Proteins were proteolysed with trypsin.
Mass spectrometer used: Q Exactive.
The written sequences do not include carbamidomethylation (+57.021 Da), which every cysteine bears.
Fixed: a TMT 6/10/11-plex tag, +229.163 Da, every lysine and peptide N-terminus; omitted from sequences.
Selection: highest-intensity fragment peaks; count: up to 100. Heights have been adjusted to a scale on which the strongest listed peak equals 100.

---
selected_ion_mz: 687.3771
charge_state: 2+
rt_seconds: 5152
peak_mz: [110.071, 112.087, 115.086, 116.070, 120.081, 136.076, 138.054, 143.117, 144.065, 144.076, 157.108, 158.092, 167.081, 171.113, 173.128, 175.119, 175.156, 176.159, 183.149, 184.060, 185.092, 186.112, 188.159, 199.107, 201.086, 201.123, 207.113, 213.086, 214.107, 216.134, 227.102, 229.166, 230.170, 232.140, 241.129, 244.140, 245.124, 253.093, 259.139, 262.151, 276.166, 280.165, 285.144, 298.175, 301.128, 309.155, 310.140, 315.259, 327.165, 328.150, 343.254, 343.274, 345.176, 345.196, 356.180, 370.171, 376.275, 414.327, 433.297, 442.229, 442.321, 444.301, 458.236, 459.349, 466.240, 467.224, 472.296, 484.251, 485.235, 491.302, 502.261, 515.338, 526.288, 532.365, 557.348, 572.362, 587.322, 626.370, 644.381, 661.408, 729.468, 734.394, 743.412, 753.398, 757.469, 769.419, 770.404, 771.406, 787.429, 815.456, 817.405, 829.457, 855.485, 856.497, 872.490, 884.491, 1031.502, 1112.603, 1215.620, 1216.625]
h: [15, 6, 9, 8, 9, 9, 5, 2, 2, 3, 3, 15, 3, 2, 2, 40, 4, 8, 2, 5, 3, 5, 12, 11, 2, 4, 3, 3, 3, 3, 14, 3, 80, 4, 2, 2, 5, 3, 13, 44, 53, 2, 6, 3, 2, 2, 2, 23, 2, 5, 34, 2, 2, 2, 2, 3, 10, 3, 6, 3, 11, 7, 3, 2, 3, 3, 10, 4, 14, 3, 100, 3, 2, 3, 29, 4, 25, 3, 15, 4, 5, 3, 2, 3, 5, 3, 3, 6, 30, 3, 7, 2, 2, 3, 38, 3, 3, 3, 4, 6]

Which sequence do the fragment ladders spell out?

A neutral mass of 1372.740 Da follows from the precursor at m/z 687.3771 with charge 2+.

The y series goes from the C-terminus, and its starting value is water plus a proton (19.018):
y1 175.119: +156.101 = R
y2 276.166: +101.047 = T
y4 502.261: +226.095 = tentatively E + P, order unknown
y? 817.405: +315.144 = an unread stretch
y? 1031.502: +214.097 = tentatively D + V, order unknown
Remainder from the last y ion to MH+: 342.24 = L/I with the terminal +229.16

b ions: N-terminus first, starting mass one proton (1.007):
b1 343.254: +342.247 = L/I with the terminal +229.16
b2 442.321: +99.067 = V
b3 557.348: +115.027 = D
b4 644.381: +87.033 = S
b5 757.469: +113.088 = L/I
b6 872.490: +115.021 = D

These steps get as far as LVDSLD<gap 226.095>TR, leaving the gaps open. Read L as L or I.

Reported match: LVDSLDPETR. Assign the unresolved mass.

226.095 = PE (calculated 226.095)
Peptide mass: 1372.740 Da (calculated).

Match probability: 0.99
Matched peaks:
502.261  y4
230.170  whole tag
276.166  y2
175.119  y1
872.490  b6
343.254  b1
557.348  b3
315.259  a1
644.381  b4
158.092  y1-NH3
227.102  PE internal
485.235  y4-NH3
259.139  y2-NH3
199.107  PE-CO internal
442.321  b2
817.405  y7
112.087  immonium R-NH3
328.150  PET internal
729.468  a5
757.469  b5
201.123  SL internal
484.251  y4-H2O
626.370  b4-H2O
185.092  DP-CO internal
157.108  y1-H2O
414.327  a2
1031.502  y9
213.086  DP internal
310.140  PET-H2O internal
173.128  SL-CO internal